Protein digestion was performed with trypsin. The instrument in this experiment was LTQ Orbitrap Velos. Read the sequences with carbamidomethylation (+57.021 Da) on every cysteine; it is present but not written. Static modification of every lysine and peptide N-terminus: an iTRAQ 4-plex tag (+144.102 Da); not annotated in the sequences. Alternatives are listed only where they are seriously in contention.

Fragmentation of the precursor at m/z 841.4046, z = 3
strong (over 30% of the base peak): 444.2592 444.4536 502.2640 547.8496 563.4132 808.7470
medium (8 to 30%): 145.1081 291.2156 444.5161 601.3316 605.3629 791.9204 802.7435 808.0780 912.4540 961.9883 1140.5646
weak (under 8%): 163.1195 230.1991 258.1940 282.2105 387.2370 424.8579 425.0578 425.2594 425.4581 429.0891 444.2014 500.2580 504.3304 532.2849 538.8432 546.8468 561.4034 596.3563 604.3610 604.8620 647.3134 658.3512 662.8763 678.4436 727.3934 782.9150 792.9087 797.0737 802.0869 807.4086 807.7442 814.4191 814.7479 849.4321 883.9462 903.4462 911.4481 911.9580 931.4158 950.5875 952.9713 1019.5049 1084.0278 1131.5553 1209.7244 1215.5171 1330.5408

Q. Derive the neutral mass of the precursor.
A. By the relation M = (m/z − 1.00728) × 3, M is 2521.192 Da.

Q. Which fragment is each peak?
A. 291.2156 [y1 +K]; 563.4132 [y2 +K]; 282.2105 [y2(2+)]; 678.4436 [y3 +D]; 504.3304 [y5(2+) +GK]; 547.8496 [y6(2+) +S]; 1209.7244 [y7 +D]; 605.3629 [y7(2+)]; 662.8763 [y8(2+) +D]; 727.3934 [y9(2+) +E]; 791.9204 [y10(2+) +E]; 849.4321 [y11(2+) +D]; 258.1940 [b1 +I]; 387.2370 [b2 +E]; 502.2640 [b3 +D]; 601.3316 [b4 +V]; 658.3512 [b5 +G]; 538.8432 [y6-18(2+)]; 596.3563 [y7-18(2+)]; 782.9150 [y10-18(2+)]; 883.9462 [y12-98(2+)]; 912.4540 [y13-98(2+)]; 961.9883 [y14-98(2+)]; 1019.5049 [y15-98(2+)]; 1084.0278 [y16-98(2+)]; 1215.5171 [b10-98]; 1330.5408 [b11-98]; 931.4158 [b15-98(2+)]; 230.1991 [a1]; 808.7470 [p-98(3+)]; 532.2849 [DSGK internal]; 145.1081 [intact tag]

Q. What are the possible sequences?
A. IEDVGS[+79.9663]DEEDDSGKDKK
P(correct): 99%